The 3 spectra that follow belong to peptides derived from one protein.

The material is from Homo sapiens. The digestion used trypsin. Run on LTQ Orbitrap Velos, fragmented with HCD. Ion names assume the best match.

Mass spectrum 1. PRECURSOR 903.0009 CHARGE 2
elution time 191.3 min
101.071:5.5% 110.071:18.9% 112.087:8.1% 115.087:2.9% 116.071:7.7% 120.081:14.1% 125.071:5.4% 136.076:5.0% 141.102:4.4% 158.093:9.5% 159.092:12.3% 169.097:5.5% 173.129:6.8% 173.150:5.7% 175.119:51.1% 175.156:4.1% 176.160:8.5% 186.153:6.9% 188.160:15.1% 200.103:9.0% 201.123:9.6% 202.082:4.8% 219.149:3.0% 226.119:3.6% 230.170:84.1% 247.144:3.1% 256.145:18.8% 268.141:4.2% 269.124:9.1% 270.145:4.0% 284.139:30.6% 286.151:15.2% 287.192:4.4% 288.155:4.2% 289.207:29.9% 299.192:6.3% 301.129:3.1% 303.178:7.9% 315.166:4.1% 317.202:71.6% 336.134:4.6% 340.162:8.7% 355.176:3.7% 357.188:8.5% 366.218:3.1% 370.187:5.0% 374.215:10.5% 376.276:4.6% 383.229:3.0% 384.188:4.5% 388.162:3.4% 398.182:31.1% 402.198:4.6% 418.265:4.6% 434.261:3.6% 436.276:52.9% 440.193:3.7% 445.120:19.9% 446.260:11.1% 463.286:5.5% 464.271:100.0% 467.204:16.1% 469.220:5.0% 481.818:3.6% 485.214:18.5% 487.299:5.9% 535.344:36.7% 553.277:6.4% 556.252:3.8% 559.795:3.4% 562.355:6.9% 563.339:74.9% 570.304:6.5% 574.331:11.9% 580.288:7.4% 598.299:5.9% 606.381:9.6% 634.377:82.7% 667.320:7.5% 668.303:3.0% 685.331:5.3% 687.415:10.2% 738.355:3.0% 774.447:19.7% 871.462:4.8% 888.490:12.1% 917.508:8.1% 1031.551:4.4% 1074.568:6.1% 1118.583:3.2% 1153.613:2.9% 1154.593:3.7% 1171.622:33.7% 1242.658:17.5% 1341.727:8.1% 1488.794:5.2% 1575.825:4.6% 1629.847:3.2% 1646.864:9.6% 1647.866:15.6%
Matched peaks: b2 (464.271) | cleaved tag (230.170) | b4 (634.377) | b3 (563.339) | b1 (317.202) | a2 (436.276) | y1 (175.119) | a3 (535.344) | y10 (1171.622) | int. PWN (398.182) | int. PW (284.139) | a1 (289.207) | y7 (774.447) | int. PW-CO (256.145) | int. PWNS (485.214) | y11 (1242.658) | y2-NH3 (286.151) | imm F (120.081) | imm W (159.092) | y8 (888.490) | y5 (574.331) | b2-H2O (446.260) | y3 (374.215) | y6 (687.415) | int. SL (201.123) | a4 (606.381) | y1-NH3 (158.093) | int. AQ (200.103) | y3-NH3 (357.188) | y12 (1341.727) | imm R-NH3 (112.087) | b6 (917.508) | y2 (303.178) | int. SL-CO (173.129) | y9 (1074.568) | int. PWNSL (598.299) | y4 (487.299) | imm Q (101.071) | int. AP (169.097) | int. PWNSLS (685.331) | y13 (1488.794) | int. APWN (469.220) | int. NS (202.082) | y8-NH3 (871.462) | int. NSLS (402.198) | int. AP-CO (141.102) | b7 (1031.551) | int. SLS (288.155) | int. NSL (315.166) | int. SLS-H2O (270.145) | y10-NH3 (1154.593) | int. APW (355.176) | int. WNS (388.162) | b8 (1118.583) | int. FV (247.144) | int. WN (301.129) | int. FV-CO (219.149) | y10-H2O (1153.613)
Sequence: [TMT6plex]-SFVAPWNSLSLAQR
Estimated confidence: very high

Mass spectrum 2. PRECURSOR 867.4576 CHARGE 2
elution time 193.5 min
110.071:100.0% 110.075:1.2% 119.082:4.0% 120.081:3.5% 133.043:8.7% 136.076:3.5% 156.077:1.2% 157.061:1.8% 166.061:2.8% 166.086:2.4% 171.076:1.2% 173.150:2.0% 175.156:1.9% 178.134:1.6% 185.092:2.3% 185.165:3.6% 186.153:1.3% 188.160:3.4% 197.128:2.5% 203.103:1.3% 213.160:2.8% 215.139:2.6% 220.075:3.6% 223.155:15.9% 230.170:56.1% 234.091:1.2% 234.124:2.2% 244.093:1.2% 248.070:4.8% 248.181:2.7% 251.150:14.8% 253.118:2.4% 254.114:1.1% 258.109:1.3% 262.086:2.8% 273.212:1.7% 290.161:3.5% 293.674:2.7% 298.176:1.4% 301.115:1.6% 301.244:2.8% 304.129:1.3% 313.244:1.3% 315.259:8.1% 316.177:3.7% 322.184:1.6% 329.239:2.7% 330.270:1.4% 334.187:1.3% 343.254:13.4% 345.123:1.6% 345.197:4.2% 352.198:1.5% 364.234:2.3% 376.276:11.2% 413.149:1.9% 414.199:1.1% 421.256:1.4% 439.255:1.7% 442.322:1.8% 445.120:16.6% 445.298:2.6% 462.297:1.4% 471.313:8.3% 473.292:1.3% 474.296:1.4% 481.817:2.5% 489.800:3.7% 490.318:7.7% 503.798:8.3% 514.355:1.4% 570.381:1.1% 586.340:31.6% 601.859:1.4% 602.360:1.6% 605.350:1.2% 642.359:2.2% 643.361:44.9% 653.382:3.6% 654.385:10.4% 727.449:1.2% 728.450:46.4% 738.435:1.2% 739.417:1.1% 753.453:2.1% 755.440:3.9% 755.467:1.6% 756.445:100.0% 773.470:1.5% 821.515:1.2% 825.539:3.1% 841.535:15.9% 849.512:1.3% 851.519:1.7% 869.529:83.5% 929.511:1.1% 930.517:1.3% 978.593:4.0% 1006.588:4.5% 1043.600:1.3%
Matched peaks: imm H (110.071) | b5 (756.445) | b6 (869.529) | cleaved tag (230.170) | a5 (728.450) | b4 (643.361) | b3 (586.340) | a6 (841.535) | int. LH-CO (223.155) | int. LH (251.150) | b1 (343.254) | imm C(cam) (133.043) | b7++ (503.798) | b2 (471.313) | a1 (315.259) | int. C[Carbamidomethyl]S (248.070) | b7 (1006.588) | a7 (978.593) | int. C[Carbamidomethyl]S-CO (220.075) | imm F (120.081) | int. TC[Carbamidomethyl] (262.086) | int. IT (215.139) | int. IT-H2O (197.128) | y1 (166.086) | y2 (253.118) | int. TT-H2O (185.092) | int. LLH (364.234) | y3 (413.149) | b6-H2O (851.519) | int. QDG (301.115) | b9-H2O++ isotope (602.360) | int. HIT (352.198) | int. GLLH (421.256) | b9-H2O++ (601.859) | int. HIT-H2O (334.187) | int. TT (203.103) | b5-H2O (738.435) | int. TC[Carbamidomethyl]-CO (234.091) | int. QD (244.093) | int. QDGL (414.199) | b5-NH3 (739.417)
Sequence: [TMT6plex]-LQDGLLHITTC[Carbamidomethyl]SF
Estimated confidence: very high

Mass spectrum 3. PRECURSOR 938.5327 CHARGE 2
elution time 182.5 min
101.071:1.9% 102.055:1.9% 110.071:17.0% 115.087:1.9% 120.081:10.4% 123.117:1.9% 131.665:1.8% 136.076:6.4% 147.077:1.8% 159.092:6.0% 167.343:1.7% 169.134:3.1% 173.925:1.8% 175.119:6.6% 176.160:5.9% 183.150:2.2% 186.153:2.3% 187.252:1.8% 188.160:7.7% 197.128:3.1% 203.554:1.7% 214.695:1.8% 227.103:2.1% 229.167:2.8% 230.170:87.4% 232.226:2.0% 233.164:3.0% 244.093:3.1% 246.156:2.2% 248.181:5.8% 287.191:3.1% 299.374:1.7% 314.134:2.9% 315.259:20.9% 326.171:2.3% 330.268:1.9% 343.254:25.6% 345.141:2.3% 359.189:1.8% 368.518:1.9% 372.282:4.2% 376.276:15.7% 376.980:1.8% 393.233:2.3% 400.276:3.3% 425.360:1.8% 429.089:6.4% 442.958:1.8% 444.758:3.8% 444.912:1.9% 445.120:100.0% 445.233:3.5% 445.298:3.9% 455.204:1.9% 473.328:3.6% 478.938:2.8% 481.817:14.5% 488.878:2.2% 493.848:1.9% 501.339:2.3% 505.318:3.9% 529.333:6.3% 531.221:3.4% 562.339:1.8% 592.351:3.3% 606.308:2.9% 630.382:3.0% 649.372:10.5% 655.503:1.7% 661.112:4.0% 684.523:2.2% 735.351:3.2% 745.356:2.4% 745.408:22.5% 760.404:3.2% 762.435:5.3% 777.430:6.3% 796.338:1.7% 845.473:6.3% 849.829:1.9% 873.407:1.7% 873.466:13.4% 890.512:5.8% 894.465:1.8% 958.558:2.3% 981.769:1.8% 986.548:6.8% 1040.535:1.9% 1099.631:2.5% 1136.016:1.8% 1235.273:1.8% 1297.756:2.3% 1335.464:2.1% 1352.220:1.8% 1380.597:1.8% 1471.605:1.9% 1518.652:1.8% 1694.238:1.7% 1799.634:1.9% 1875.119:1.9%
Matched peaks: cleaved tag (230.170) | b1 (343.254) | b4 (745.408) | a1 (315.259) | y1 (376.276) | b5 (873.466) | y4 (649.372) | b6 (986.548) | y5 (777.430) | b2 (529.333) | a5 (845.473) | imm W (159.092) | y6 (890.512) | y2 (505.318) | int. WTDQ (531.221) | y3 (592.351) | y5-NH3 (760.404) | b3 (630.382) | b7 (1099.631) | a6 (958.558) | a2 (501.339) | int. TDQ (345.141) | imm E (102.055) | imm Q (101.071)
Sequence: [TMT6plex]-LWTDQLLQGSEK[TMT6plex]
Estimated confidence: very high

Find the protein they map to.
Metalloproteinase inhibitor 1 (TIMP1, P01033).

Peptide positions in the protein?
LQDGLLHITTCSF (112-124), SFVAPWNSLSLAQR (123-136), LWTDQLLQGSEK (169-180).

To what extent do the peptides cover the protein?
Covered residues: 37/207 (18%).